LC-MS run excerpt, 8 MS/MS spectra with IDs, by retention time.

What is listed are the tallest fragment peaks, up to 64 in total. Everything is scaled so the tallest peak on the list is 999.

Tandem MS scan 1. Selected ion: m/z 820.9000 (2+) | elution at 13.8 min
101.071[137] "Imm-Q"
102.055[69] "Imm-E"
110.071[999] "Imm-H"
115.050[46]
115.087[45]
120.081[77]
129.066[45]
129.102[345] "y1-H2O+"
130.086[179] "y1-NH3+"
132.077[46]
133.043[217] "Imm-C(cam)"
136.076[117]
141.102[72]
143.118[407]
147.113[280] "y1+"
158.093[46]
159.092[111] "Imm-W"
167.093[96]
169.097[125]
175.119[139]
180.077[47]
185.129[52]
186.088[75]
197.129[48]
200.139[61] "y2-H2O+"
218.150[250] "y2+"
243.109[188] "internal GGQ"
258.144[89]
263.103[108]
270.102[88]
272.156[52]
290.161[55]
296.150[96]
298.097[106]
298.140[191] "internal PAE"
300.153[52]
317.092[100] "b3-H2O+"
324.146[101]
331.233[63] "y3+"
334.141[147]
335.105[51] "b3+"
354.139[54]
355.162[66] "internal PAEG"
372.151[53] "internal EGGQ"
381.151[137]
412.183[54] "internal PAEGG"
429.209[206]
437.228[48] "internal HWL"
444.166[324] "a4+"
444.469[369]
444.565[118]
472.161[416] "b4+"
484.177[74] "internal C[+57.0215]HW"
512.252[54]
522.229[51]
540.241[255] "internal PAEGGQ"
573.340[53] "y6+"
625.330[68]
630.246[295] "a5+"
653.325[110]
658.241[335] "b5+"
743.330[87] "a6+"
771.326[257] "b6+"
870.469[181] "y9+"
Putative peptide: SSC[+57.0215]HWLPAEGGQIAK
Certainty: 0.99
Theoretical neutral mass: 1639.7777 Da; Taxon: Clonorchis sinensis; Residues whose order the peaks leave open: S1-C3, P7-E9, G10-Q12

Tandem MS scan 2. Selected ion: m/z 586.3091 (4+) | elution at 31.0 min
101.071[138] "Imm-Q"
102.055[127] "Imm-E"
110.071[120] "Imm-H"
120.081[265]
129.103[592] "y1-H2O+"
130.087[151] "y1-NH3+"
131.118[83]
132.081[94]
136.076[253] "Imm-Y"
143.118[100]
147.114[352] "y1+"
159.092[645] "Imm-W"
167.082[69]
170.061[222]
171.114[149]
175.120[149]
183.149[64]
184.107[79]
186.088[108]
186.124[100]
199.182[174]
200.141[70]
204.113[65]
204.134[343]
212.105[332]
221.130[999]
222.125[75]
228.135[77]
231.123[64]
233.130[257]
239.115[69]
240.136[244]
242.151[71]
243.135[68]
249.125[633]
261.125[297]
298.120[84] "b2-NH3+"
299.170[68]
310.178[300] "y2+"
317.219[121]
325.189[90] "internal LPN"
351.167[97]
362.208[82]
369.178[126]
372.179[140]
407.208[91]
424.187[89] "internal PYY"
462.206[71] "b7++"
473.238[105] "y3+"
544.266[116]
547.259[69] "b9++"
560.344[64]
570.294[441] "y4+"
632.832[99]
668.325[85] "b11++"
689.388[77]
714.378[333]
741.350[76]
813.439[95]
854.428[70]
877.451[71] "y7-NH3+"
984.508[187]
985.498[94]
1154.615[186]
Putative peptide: WQNDKHNLGLELPNLPYYK
Certainty: 0.90
Theoretical neutral mass: 2341.1855 Da; Residues whose order the peaks leave open: W1-N7, L8-G9, L10-E11, L12-L15

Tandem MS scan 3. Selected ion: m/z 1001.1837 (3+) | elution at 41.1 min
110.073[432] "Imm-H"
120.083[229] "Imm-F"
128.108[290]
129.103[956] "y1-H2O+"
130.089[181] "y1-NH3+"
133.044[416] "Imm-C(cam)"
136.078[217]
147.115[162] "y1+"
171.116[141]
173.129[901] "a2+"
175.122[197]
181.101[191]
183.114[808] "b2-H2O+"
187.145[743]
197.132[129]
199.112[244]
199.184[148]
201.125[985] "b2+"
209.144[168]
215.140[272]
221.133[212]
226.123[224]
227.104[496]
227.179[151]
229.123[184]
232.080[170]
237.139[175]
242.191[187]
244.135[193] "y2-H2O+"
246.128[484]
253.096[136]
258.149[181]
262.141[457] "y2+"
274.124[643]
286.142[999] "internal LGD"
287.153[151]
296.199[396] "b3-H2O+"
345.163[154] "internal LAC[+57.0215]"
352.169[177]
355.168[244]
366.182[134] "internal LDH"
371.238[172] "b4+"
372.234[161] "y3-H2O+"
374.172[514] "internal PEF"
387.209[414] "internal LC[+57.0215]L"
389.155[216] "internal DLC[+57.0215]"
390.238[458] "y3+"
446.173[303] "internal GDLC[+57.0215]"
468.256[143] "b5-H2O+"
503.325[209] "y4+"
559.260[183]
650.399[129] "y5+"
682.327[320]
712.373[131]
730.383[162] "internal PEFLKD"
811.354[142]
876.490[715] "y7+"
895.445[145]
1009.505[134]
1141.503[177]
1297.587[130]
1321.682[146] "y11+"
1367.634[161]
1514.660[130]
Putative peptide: VTLGDLC[+57.0215]LLAC[+57.0215]LDHVDKSDPEFLKDK
Certainty: 0.90
Theoretical neutral mass: 3000.4936 Da; Residues whose order the peaks leave open: V1-T2, L3-G4, D5-V15, D16-D19, P20-E21

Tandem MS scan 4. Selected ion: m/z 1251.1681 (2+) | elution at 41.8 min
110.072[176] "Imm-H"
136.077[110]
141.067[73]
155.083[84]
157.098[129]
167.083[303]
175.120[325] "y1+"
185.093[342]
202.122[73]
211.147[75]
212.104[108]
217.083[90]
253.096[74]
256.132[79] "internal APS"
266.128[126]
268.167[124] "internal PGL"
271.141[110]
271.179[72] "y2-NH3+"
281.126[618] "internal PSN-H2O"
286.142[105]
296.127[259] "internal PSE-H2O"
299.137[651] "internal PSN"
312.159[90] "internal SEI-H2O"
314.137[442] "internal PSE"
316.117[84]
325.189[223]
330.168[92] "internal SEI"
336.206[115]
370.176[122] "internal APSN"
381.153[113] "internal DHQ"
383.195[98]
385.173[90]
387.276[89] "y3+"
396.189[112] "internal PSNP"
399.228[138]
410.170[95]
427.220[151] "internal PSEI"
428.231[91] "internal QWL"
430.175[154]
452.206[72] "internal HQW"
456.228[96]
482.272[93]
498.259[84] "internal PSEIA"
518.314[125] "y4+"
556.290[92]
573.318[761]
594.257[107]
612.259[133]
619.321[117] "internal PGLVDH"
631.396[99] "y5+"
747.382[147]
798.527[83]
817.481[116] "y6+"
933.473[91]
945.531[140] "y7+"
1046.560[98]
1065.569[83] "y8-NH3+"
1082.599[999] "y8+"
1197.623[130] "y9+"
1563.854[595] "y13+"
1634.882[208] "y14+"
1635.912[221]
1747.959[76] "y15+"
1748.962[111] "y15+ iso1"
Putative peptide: AAPSNPSEIAPGLVDHQWLMVLR
Certainty: 0.99
Theoretical neutral mass: 2500.2897 Da; Taxon: Clonorchis sinensis; Residues whose order the peaks leave open: A1-E8, P11-V14, V21-L22

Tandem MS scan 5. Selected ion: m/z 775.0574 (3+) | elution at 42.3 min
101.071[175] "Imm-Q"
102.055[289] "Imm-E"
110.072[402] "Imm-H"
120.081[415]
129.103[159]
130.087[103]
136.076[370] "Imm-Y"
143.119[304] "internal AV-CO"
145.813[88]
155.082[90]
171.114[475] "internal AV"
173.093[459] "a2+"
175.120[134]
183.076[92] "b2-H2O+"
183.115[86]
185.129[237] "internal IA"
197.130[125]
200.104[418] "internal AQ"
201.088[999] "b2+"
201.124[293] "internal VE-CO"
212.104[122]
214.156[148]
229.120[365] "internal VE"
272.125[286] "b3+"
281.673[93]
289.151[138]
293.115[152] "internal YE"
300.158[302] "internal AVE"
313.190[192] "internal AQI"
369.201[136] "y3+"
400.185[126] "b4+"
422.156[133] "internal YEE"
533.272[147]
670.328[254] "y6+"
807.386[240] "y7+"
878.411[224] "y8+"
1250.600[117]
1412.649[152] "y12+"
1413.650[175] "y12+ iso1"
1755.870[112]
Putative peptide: AEAQIAVEVYEELAHATEGRH
Certainty: 0.90
Theoretical neutral mass: 2322.1240 Da; Residues whose order the peaks leave open: A1-E2, I5-V9, Y10-L13, A16-E18, G19-H21

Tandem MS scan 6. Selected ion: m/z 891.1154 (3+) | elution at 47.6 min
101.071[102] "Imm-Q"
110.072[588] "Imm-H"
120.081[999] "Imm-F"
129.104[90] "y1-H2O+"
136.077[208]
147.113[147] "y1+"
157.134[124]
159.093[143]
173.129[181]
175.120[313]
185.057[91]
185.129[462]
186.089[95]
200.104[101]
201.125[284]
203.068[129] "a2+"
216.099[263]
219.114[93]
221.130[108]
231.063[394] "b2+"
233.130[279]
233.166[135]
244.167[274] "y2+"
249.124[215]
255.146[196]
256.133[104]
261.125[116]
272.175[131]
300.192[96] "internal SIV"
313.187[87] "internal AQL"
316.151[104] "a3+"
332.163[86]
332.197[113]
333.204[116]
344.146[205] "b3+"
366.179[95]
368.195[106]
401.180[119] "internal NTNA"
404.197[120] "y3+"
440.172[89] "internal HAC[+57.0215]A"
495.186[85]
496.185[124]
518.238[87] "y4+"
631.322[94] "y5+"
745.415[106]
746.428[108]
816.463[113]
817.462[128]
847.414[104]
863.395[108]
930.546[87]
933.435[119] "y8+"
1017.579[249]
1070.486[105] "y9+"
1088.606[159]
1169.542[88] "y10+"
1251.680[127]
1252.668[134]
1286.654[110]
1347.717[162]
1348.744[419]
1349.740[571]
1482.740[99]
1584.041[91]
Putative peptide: DDLFNTNASIVAQLVHAC[+57.0215]ALNC[+57.0215]PK
Certainty: 0.90
Theoretical neutral mass: 2670.2894 Da; Residues whose order the peaks leave open: F4-L14, A17-A19

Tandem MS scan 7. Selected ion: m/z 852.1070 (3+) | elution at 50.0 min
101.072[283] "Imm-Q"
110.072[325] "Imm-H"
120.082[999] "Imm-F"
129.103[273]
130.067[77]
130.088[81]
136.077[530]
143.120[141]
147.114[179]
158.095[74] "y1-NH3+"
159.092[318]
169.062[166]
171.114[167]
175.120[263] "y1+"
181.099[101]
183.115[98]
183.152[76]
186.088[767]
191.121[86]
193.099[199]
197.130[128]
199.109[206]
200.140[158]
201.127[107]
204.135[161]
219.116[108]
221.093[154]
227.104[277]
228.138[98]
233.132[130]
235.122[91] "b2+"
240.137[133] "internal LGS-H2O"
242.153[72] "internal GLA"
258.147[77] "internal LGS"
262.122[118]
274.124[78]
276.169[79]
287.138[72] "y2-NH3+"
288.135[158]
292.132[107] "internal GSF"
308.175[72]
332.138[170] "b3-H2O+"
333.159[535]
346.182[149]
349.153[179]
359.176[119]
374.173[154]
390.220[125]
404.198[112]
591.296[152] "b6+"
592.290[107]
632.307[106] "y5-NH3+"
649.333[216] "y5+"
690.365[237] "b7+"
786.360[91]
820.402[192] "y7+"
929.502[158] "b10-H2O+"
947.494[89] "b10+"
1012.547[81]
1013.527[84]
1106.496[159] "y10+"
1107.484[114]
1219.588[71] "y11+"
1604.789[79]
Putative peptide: HPDGLAVLGSFLQLGNDGNPTFER
Certainty: 0.90
Theoretical neutral mass: 2553.2612 Da; Residues whose order the peaks leave open: H1-P2, D3-A6, L8-S10, F11-Q13, G15-D17, G18-N19, P20-E23

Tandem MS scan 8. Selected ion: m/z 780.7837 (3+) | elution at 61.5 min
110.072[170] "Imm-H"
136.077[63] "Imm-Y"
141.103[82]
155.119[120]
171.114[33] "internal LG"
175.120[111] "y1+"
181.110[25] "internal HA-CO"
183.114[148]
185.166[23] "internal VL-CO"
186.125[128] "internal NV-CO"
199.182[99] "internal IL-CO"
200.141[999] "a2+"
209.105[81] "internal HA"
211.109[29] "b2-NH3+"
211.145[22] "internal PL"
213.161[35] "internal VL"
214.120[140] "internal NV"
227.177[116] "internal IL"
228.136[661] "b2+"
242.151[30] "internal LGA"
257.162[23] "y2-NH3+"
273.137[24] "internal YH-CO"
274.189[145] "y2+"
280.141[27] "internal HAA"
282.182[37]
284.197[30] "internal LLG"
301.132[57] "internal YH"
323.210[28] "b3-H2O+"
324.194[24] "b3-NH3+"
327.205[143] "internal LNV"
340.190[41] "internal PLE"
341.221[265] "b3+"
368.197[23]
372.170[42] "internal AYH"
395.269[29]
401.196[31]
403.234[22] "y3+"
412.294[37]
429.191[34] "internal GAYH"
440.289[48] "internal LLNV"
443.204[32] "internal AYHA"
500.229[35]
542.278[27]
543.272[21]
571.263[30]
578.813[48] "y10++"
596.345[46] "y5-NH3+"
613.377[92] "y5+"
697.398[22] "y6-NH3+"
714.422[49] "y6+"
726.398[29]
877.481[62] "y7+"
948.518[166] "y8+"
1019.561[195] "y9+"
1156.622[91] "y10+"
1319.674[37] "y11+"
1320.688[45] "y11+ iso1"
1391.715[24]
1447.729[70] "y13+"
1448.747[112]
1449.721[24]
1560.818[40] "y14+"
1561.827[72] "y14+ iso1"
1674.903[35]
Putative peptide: NILLNVLLGAYHAAYTPLEVR
Certainty: 0.99
Theoretical neutral mass: 2339.3002 Da; Residues whose order the peaks leave open: N1-I2, L4-L7, G9-A10, P17-L18

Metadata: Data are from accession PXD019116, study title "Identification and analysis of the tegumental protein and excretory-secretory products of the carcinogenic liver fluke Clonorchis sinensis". Species in the dataset: Rattus norvegicus and Clonorchis sinensis. Protease for the digest: trypsin. Spectrometer: LTQ Orbitrap Elite.